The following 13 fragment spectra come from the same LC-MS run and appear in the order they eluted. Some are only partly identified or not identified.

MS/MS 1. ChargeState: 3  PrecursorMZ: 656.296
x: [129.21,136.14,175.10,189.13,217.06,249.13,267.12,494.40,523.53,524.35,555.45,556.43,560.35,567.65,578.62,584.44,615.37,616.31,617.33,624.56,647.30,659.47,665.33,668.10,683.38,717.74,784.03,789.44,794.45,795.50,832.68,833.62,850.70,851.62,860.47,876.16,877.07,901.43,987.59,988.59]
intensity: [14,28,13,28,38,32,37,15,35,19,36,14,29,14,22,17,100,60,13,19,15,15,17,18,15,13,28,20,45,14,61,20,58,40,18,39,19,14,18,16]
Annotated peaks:
Y immonium: 136.14
a2: 189.13
b2: 217.06
y8++: 494.40
y14+++: 555.45
y15+++: 584.44
y10++: 624.56
y5: 647.30
y11++: 668.10
y13++: 784.03
y14++: 832.68
y15++: 876.16
y8: 987.59
ID: SESPCESPYPNEKDKEK
Confidence: fairly high, 90%

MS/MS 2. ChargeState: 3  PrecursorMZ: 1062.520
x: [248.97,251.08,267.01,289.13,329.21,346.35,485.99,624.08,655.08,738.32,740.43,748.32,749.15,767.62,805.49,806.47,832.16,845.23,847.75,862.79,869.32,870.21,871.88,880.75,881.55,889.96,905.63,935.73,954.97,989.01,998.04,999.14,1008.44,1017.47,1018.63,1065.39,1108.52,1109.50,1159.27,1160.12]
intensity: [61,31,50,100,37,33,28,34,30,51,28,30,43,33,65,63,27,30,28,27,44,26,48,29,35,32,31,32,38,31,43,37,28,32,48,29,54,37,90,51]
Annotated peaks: nothing assigned
ID: no peptide assigned

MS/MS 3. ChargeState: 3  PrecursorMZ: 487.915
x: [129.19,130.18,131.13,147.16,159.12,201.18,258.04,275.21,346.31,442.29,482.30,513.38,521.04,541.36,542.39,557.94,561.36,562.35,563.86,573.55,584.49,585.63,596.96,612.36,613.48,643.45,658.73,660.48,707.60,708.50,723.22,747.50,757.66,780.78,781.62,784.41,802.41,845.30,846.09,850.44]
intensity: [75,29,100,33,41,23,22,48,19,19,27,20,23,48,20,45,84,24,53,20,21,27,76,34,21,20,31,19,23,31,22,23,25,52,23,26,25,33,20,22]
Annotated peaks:
y1-H2O: 129.19
y1: 147.16
y2: 275.21
y3: 346.31
b4: 442.29
parent-H2O+++: 482.30
a5: 513.38
b5: 541.36
b5 isotope: 542.39
y5: 561.36
y5 isotope: 562.35
b6: 612.36
y6-NH3: 643.45
b13++: 658.73
y6: 660.48
y7: 747.50
b8-H2O: 784.41
b8: 802.41
y8: 850.44
ID: MRPGVACSVSQAQK
Confidence: fairly high, 90%

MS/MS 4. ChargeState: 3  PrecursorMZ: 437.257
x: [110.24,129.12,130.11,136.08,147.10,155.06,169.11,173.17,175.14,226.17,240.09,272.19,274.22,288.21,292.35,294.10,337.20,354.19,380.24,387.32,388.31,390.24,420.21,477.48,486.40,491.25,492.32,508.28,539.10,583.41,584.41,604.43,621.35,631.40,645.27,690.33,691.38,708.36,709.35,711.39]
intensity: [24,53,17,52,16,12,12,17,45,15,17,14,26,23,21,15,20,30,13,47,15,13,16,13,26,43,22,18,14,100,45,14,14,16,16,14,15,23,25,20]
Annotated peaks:
y1: 175.14
y2: 288.21
y5++: 292.35
y3: 387.32
y3 isotope: 388.31
y7++: 420.21
y8++: 477.48
y4: 486.40
y5: 583.41
y5 isotope: 584.41
b6-H2O: 709.35
ID: ENINQKPVVLR
Confidence: high, 99%
Modified residues: none
Chemical formula: C57H100N18O17
Explained intensity: 39%
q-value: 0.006
Order not fixed by the main ion series: E1-I3, Q5-K6

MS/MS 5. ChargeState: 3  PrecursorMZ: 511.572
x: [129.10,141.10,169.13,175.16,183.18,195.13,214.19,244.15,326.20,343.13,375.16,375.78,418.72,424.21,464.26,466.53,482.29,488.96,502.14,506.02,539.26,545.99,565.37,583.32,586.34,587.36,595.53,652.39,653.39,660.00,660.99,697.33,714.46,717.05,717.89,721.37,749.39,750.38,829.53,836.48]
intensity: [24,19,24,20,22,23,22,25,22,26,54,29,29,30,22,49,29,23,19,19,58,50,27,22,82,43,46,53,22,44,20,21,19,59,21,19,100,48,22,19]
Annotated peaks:
y1-H2O: 129.10
y3++: 169.13
b2: 195.13
y7++: 375.16
y8++: 418.72
y4: 424.21
b5-H2O: 464.26
b5: 482.29
b10-H2O++: 488.96
y5: 539.26
b6-H2O: 565.37
b6: 583.32
y6: 652.39
y6 isotope: 653.39
b7: 697.33
y7: 749.39
y7 isotope: 750.38
y8: 836.48
ID: GHSSLTNSPLDSSCK
Confidence: fairly high, 90%

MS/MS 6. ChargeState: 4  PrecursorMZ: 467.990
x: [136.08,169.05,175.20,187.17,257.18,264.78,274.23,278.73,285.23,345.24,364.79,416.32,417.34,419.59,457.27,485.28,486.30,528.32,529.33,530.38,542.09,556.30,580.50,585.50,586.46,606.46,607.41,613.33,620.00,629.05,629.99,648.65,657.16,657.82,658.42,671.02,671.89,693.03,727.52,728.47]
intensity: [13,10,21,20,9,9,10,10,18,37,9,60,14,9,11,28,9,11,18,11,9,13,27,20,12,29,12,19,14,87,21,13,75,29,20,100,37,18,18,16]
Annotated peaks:
y1: 175.20
a3 or y2-NH3: 257.18
y2: 274.23
b6++: 278.73
b3: 285.23
y3: 345.24
y4: 416.32
y4 isotope: 417.34
a5: 457.27
b5: 485.28
b5 isotope: 486.30
y5: 529.33
b11++: 542.09
b6: 556.30
y10++: 580.50
b12++: 606.46
b7: 613.33
y11++: 629.05
y12++: 657.16
y6: 658.42
b13++: 671.02
y13++: 693.03
b14++: 727.52
ID: GRAPCAGPSREEELAAVR
Confidence: fairly high, 90%

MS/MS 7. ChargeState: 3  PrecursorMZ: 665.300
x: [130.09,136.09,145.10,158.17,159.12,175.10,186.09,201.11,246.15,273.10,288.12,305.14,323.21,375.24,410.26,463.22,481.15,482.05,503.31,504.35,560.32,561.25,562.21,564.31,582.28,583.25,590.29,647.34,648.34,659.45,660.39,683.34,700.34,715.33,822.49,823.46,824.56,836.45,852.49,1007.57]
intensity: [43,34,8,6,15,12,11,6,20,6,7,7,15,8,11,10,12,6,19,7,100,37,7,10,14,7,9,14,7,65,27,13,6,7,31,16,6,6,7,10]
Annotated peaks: nothing assigned
ID: not identified

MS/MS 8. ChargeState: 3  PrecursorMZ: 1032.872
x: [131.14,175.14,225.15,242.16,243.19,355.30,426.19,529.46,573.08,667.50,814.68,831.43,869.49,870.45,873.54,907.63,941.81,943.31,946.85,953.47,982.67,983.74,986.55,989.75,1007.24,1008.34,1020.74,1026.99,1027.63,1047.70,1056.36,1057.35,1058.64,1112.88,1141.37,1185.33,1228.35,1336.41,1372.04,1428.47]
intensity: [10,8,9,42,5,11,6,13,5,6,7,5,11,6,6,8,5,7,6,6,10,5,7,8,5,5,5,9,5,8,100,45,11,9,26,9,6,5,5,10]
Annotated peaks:
y1: 175.14
b2-NH3: 225.15
b2: 242.16
b3: 355.30
b4: 426.19
y9++: 529.46
y7: 831.43
b9: 873.54
b18++: 941.81
y17++: 943.31
b10: 986.55
b20++: 1020.74
parent-H2O+++: 1026.99
y19++: 1056.36
y20++: 1112.88
y21++: 1141.37
y23++: 1228.35
y25++: 1336.41
y26++: 1372.04
y27++: 1428.47
ID: IQIASESSGIPERPCVLTGTPESIEQAKR
Confidence: fairly high, 90%

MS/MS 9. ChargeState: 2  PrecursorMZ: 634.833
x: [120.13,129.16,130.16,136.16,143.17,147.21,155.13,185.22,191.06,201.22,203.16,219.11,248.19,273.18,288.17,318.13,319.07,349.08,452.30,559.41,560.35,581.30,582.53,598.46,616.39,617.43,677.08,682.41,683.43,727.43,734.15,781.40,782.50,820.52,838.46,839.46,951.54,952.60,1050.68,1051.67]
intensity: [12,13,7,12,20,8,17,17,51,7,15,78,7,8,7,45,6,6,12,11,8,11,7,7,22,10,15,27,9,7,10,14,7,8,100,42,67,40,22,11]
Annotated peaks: nothing assigned
ID: no peptide assigned

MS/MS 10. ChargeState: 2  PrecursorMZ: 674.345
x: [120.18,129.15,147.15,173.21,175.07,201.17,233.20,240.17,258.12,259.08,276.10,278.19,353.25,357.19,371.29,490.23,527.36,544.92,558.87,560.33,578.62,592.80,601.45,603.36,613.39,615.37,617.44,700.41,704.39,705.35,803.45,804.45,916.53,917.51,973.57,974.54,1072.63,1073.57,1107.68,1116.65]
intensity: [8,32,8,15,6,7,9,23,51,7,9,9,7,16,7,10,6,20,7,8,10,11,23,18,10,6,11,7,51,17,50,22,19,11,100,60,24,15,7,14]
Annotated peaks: nothing assigned
ID: unknown

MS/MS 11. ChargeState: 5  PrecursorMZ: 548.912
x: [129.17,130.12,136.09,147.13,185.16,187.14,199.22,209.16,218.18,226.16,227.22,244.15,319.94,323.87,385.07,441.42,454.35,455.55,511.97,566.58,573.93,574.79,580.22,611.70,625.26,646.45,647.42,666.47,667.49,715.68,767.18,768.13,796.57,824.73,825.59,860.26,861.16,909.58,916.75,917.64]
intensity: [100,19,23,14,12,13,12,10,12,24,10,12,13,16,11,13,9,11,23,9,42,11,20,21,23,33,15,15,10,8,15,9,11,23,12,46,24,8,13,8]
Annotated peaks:
y1-H2O: 129.17
y1: 147.13
y2: 218.18
b2-H2O: 226.16
b2: 244.15
y6++: 323.87
b4: 454.35
b8++: 455.55
b9++ or y14+++: 511.97
y10++: 566.58
y16+++: 573.93
y6: 646.45
y6 isotope: 647.42
y13++: 715.68
y14++: 767.18
b7 or b15-H2O++: 796.57
y15++: 824.73
y16++: 860.26
b8: 909.58
y17++: 916.75
ID: DKPLKDVIIADCGKIEVEKPFAIAK
Confidence: fairly high, 90%

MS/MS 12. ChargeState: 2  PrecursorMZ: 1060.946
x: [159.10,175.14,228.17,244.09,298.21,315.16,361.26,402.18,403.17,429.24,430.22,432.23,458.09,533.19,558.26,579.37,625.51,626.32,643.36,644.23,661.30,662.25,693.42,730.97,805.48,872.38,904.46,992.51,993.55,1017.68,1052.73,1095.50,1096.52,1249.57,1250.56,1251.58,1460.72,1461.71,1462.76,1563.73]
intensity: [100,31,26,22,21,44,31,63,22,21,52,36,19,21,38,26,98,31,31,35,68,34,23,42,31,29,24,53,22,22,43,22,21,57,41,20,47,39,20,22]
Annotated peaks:
W immonium: 159.10
y1: 175.14
b3: 244.09
y2: 361.26
a4: 402.18
b4: 430.22
y3: 432.23
b5: 558.26
y4: 579.37
y11++: 625.51
b6-H2O: 643.36
b6-NH3: 644.23
b6: 661.30
b6 isotope: 662.25
y5: 693.42
y13++: 730.97
b8: 872.38
y8: 992.51
y8 isotope: 993.55
y9: 1095.50
y11: 1249.57
y11 isotope: 1250.56
y13: 1460.72
y13 isotope: 1461.71
y14: 1563.73
ID: AGDWQCPNPGCGNQNFAWR
Confidence: fairly high, 90%

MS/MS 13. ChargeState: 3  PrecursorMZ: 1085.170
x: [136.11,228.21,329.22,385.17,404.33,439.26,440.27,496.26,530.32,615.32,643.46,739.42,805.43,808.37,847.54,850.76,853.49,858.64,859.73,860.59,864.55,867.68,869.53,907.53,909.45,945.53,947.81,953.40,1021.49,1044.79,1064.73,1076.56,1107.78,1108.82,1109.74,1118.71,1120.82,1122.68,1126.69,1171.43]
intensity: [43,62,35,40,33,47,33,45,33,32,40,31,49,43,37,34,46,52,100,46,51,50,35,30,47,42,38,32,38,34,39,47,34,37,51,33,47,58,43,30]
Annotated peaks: nothing assigned
ID: not identified

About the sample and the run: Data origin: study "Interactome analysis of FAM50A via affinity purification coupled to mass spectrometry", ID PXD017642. The sample was obtained from Homo sapiens. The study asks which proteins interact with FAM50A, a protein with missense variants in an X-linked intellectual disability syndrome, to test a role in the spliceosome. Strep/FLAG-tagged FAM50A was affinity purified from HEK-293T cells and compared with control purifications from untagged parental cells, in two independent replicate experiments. Digest: trypsin. Fragmentation by HCD; spectra measured on Orbitrap Fusion. Fragment tolerance: 0.5 m/z.